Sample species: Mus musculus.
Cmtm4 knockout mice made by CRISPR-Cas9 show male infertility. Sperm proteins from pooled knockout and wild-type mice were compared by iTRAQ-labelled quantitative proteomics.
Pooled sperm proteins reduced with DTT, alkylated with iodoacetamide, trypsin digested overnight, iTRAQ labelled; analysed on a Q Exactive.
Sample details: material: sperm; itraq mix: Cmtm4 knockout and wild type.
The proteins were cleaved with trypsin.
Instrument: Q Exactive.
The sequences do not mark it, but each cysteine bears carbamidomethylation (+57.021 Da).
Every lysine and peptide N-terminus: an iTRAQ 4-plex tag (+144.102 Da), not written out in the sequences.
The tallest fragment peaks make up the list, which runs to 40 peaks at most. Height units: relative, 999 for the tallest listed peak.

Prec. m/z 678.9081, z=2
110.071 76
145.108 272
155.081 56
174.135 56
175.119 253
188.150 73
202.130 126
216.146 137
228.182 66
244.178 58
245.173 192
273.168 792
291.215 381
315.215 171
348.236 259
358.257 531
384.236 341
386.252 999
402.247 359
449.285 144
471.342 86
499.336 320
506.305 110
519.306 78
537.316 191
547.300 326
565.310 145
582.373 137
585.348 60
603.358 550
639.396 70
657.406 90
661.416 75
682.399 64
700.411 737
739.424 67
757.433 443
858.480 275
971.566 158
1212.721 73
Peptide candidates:
1) GAILTGPPGTGK (prob. 0.99)
Mods: only the fixed ones
Chemical formula: C55[13C]6H105N15[15N]2O17
Theoretical neutral mass: 1355.8016 Da
Precursor error: +0.0 ppm
Share of listed intensity explained: 74%
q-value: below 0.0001
Taxon: Mus musculus
Neutral mass: 1355.802 Da
Order taken from the database: none
Peaks accounted for:
110.071 76 ?
145.108 272 cleaved tag
155.081 56 internal-GP
174.135 56 a(1)
175.119 253 ?
188.150 73 ?
202.130 126 b(1)
216.146 137 ?
228.182 66 ?
244.178 58 ?
245.173 192 a(2)
273.168 792 b(2)
291.215 381 y(1)
315.215 171 ?
348.236 259 y(2)
358.257 531 a(3)
384.236 341 ?
386.252 999 b(3)
402.247 359 ?
449.285 144 y(3)
471.342 86 a(4)
499.336 320 b(4)
506.305 110 y(4)
519.306 78 ?
537.316 191 ?
547.300 326 ?
565.310 145 ?
582.373 137 b(5)-H2O
585.348 60 y(5)-H2O
603.358 550 y(5)
639.396 70 b(6)-H2O
657.406 90 b(6)
661.416 75 ?
682.399 64 y(6)-H2O
700.411 737 y(6)
739.424 67 y(7)-H2O
757.433 443 y(7)
858.480 275 y(8)
971.566 158 y(9)
1212.721 73 ?